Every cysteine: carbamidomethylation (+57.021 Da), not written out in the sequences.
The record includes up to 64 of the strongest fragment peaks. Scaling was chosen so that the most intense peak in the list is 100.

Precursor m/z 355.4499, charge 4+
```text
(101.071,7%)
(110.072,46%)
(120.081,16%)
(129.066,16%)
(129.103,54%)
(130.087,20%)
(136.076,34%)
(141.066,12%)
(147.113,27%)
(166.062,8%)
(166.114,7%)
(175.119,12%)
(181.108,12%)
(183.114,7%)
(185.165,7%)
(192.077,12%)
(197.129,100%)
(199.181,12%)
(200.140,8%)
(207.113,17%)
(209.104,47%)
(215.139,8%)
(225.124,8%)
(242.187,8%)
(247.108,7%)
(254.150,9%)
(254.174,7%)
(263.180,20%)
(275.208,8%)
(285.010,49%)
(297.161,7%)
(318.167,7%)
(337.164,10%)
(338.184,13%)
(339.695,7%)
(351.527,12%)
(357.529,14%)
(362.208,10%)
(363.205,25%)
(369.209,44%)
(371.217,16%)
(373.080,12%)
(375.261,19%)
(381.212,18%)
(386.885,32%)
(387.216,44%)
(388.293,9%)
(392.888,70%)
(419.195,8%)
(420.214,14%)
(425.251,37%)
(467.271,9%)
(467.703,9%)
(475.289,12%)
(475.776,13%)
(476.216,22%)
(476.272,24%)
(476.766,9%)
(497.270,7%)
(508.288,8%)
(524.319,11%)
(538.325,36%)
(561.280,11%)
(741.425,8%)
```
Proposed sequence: ELAHQVTDHLKK (confident)
PTMs: none | Precursor error: +1.9 ppm | Intensity explained: 34% | Species: Saccharomyces cerevisiae | Measured neutral mass: 1417.770 Da | Residues the ladder does not order: E1-L2, H4-V6, T7-D8
Explained peaks:
```text
(101.071,7%) "imm Q"
(110.072,46%) "imm H"
(120.081,16%) "unassigned"
(129.066,16%) "unassigned"
(129.103,54%) "y1-H2O+"
(130.087,20%) "y1-NH3+"
(136.076,34%) "unassigned"
(141.066,12%) "unassigned"
(147.113,27%) "y1+"
(166.062,8%) "unassigned"
(166.114,7%) "unassigned"
(175.119,12%) "unassigned"
(181.108,12%) "unassigned"
(183.114,7%) "unassigned"
(185.165,7%) "unassigned"
(192.077,12%) "unassigned"
(197.129,100%) "unassigned"
(199.181,12%) "unassigned"
(200.140,8%) "unassigned"
(207.113,17%) "unassigned"
(209.104,47%) "unassigned"
(215.139,8%) "a2+"
(225.124,8%) "b2-H2O+"
(242.187,8%) "unassigned"
(247.108,7%) "unassigned"
(254.150,9%) "unassigned"
(254.174,7%) "unassigned"
(263.180,20%) "y4++"
(275.208,8%) "y2+"
(285.010,49%) "unassigned"
(297.161,7%) "unassigned"
(318.167,7%) "unassigned"
(337.164,10%) "int(AHQ)"
(338.184,13%) "unassigned"
(339.695,7%) "unassigned"
(351.527,12%) "unassigned"
(357.529,14%) "unassigned"
(362.208,10%) "y6-H2O++"
(363.205,25%) "unassigned"
(369.209,44%) "y9+++"
(371.217,16%) "y6++"
(373.080,12%) "unassigned"
(375.261,19%) "unassigned"
(381.212,18%) "unassigned"
(386.885,32%) "unassigned"
(387.216,44%) "unassigned"
(388.293,9%) "y3+"
(392.888,70%) "y10+++"
(419.195,8%) "unassigned"
(420.214,14%) "unassigned"
(425.251,37%) "unassigned"
(467.271,9%) "unassigned"
(467.703,9%) "unassigned"
(475.289,12%) "unassigned"
(475.776,13%) "y8-H2O++"
(476.216,22%) "unassigned"
(476.272,24%) "y8-NH3++"
(476.766,9%) "unassigned"
(497.270,7%) "unassigned"
(508.288,8%) "unassigned"
(524.319,11%) "unassigned"
(538.325,36%) "unassigned"
(561.280,11%) "b5-H2O+"
(741.425,8%) "y6+"
```

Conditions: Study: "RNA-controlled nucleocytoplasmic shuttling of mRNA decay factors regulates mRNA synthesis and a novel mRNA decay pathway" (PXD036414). Taxon: Saccharomyces cerevisiae. The sample: treatment: anti-FLAG pull-down (bait Xrn1-FLAG); extract: SDS-PAGE in-gel tryptic digest. The proteins underwent trypsin digestion. How were the spectra acquired? On Q Exactive, using HCD.